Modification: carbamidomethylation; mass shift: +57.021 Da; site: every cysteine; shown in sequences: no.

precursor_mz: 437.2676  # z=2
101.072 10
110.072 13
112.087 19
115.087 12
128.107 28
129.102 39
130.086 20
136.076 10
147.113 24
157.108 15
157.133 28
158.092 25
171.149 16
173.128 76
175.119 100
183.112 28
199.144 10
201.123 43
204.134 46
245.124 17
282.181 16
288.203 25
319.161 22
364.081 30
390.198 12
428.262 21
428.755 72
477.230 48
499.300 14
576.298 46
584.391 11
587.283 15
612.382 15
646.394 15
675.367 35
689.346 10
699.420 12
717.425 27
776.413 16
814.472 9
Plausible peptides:
  RAGLTLSR - high
Molecular formula: C36H68N14O11
Monoisotopic mass: 872.5192 Da
Explained intensity: 35%
Bonds covered: 5 of 7
Source protein: Uncharacterized protein (CHLRE_03g200700v5, A0A2K3DZF0)
Organism: Chlamydomonas reinhardtii
Order not shown by the fragments: G3-T5
Annotation:
101.072 10 (n/a)
110.072 13 (n/a)
112.087 19 (imm. R-17)
115.087 12 (n/a)
128.107 28 (n/a)
129.102 39 (n/a)
130.086 20 (n/a)
136.076 10 (n/a)
147.113 24 (n/a)
157.108 15 (y1-18)
157.133 28 (n/a)
158.092 25 (y1-17)
171.149 16 (n/a)
173.128 76 (n/a)
175.119 100 (y1)
183.112 28 (n/a)
199.144 10 (n/a)
201.123 43 (n/a)
204.134 46 (n/a)
245.124 17 (y2-17)
282.181 16 (n/a)
288.203 25 (n/a)
319.161 22 (n/a)
364.081 30 (n/a)
390.198 12 (n/a)
428.262 21 (prec-18^2)
428.755 72 (prec-17^2)
477.230 48 (n/a)
499.300 14 (b5)
576.298 46 (n/a)
584.391 11 (a6)
587.283 15 (n/a)
612.382 15 (b6)
646.394 15 (y6)
675.367 35 (n/a)
689.346 10 (n/a)
699.420 12 (b7)
717.425 27 (y7)
776.413 16 (n/a)
814.472 9 (n/a)
Further peaks fit a co-eluting peptide: VTVVSADGK, charge 2, m/z 438.25; its peaks: y1 147.113, b2 201.123, y2 204.134, y3 319.161, y4 390.198, y5 477.230, y6 576.298, y7 675.367, y8 776.413

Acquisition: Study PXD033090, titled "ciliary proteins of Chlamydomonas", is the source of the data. Sampled organism(s): Chlamydomonas reinhardtii. enzyme=trypsin. These are HCD spectra acquired on Q Exactive HF.